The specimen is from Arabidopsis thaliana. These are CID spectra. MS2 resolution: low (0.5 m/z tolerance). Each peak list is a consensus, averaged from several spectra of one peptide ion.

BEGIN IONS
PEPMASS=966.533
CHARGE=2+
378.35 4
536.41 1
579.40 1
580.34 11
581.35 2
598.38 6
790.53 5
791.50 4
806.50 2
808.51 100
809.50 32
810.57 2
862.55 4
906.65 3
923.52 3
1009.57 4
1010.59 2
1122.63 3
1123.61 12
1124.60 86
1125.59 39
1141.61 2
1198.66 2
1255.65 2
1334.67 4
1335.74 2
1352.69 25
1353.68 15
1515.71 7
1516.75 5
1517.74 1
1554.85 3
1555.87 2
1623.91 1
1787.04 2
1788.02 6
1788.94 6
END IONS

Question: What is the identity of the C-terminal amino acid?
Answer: Lysine, K.

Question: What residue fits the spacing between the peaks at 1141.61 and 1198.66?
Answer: Here the gap is 57.05, a match for glycine (G) with its residue mass of 57.02.

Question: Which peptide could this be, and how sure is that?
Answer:
#1 [+144.1021]-K[+144.1021]YPGGAFDPLGYSK[+144.1021] (prob. 99%)

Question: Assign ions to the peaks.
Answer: {"378.35": "y2", "598.38": "y4", "808.51": "y6", "923.52": "y7", "1141.61": "y9", "1198.66": "y10", "1255.65": "y11", "1352.69": "y12", "1515.71": "y13", "580.34": "b2", "862.55": "b6", "1009.57": "b7", "1124.60": "b8", "1554.85": "b12", "790.53": "y6-H2O", "1123.61": "y9-H2O", "1623.91": "b13-H2O", "809.50": "y6 M+1", "1010.59": "b7 M+1", "1125.59": "b8 M+1", "1353.68": "y12 M+1", "1516.75": "y13 M+1", "1555.87": "b12 M+1"}

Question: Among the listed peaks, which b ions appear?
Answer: b2, b6, b7, b8 and b12.

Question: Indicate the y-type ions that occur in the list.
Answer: y2, y4, y6, y7, y9, y10, y11, y12 and y13.